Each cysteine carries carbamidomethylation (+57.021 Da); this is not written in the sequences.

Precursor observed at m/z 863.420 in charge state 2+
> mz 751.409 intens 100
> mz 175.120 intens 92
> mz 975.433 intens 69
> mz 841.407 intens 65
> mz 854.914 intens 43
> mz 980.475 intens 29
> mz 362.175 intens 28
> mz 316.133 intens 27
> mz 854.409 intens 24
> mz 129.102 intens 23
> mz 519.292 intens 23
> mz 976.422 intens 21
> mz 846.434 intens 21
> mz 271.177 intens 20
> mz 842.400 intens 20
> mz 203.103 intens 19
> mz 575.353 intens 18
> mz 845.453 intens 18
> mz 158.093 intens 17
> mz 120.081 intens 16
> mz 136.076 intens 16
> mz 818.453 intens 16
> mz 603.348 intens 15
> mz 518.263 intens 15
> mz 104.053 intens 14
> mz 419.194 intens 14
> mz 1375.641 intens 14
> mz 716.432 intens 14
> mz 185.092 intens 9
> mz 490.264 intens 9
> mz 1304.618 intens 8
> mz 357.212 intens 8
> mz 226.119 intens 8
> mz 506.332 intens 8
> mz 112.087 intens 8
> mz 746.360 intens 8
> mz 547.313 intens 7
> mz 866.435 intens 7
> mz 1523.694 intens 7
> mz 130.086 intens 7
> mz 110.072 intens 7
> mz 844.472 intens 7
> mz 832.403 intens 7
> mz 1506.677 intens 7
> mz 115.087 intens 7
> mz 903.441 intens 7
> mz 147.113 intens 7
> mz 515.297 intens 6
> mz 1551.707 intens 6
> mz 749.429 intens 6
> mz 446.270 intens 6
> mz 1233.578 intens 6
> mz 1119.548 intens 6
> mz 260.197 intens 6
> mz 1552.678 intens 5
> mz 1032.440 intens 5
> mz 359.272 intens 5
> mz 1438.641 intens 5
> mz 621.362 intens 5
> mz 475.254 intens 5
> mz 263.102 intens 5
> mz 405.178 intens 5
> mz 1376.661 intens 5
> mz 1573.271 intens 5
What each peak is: y1 +R = 175.120 | y4 +SAL = 446.270 | y5 +T = 547.313 | y7 +GF = 751.409 | y8 +D = 866.435 | y9 +N = 980.475 | b2 +TT = 203.103 | b4 +MA = 405.178 | b7 +ANR = 746.360 | b9 +ND = 975.433 | b10 +G = 1032.440 | b14 = 1438.641 | b15 +L = 1551.707 | y1-NH3 = 158.093 | y2-NH3 = 271.177 | y10-NH3 = 1119.548 | y11-NH3 = 1233.578 | y12-NH3 = 1304.618 | b2-H2O = 185.092 | b3-H2O = 316.133 | b8-H2O = 842.400 | parent-H2O++ = 854.409 | parent-NH3++ = 854.914 | immonium M = 104.053 | immonium R-NH3 = 112.087 | immonium F = 120.081
Top hit: TTMAANRNDGFTSALR (0.99)
Mods: none
Chemical formula: C70H116N24O25S
Monoisotopic mass: 1724.8264 Da
Explained intensity: 55%
Bond coverage: 10 of 15
Precursor neutral mass: 1724.825 Da

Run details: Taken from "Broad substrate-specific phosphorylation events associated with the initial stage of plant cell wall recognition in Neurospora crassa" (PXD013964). The sample comes from Neurospora crassa. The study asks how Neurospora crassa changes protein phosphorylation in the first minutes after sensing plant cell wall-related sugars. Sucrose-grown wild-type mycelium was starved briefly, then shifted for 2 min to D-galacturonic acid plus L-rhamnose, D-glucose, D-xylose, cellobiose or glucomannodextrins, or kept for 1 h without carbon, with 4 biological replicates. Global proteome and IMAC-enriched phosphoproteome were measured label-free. Conditions of this sample: strain: FGSC 2489; genotype: wild type; medium: Vogel's salts, pre-grown on 2% sucrose; treatment: D-xylose; dose: 2 mM; time: 2 minute. For digestion, trypsin was used. Recorded on Q Exactive.